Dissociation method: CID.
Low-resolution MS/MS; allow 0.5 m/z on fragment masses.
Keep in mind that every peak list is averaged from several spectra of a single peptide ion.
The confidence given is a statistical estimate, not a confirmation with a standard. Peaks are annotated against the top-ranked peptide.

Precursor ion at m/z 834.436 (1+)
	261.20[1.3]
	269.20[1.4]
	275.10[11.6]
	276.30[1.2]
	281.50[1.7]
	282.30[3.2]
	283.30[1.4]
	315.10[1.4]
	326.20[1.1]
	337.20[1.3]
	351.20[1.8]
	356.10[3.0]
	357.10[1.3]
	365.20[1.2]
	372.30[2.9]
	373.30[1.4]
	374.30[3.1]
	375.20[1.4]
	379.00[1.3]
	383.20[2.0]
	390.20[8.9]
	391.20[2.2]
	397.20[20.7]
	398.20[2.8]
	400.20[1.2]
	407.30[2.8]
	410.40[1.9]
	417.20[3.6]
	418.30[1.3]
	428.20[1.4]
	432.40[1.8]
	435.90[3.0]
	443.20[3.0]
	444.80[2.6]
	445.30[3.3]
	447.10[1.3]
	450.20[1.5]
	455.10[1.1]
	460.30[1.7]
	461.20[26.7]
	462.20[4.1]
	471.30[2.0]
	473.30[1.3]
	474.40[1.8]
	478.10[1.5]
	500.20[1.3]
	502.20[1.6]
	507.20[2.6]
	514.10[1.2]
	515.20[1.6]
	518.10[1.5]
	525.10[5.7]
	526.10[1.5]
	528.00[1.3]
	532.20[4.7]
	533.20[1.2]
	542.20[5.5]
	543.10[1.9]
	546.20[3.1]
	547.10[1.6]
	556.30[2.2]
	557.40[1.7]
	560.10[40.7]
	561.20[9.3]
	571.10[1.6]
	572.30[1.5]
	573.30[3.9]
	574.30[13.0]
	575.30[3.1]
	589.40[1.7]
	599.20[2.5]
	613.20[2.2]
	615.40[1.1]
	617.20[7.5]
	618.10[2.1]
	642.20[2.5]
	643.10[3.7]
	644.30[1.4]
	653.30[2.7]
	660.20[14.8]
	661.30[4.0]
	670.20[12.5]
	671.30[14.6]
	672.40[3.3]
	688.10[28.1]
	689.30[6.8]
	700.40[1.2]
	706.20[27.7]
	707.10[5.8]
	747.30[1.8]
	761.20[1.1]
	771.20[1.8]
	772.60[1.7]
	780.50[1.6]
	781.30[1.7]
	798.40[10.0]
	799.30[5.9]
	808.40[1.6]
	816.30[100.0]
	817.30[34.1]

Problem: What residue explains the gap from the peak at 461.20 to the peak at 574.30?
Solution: The gap comes to 113.10. The residue that fits is leucine or isoleucine (L/I), residue mass 113.08.

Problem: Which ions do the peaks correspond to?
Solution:
  275.10 y3+ +GAK
  390.20 y4+ +D
  461.20 y5+ +A
  574.30 y6+ +L
  671.30 y7+ +P
  560.10 b5+
  542.20 b5-H2O+
  670.20 b7-H2O+
  660.20 a7+
  816.30 precursor-H2O+
  391.20 y4+ 13C
  462.20 y5+ 13C
  543.10 b5-H2O+ 13C
  561.20 b5+ 13C
  575.30 y6+ 13C
  672.40 y7+ 13C

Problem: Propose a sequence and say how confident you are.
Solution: {"YPLADGAK": "99%"}

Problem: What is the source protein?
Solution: Valine--tRNA ligase (valS, P07118), residues 202 to 209.

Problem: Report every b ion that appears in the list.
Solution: b5.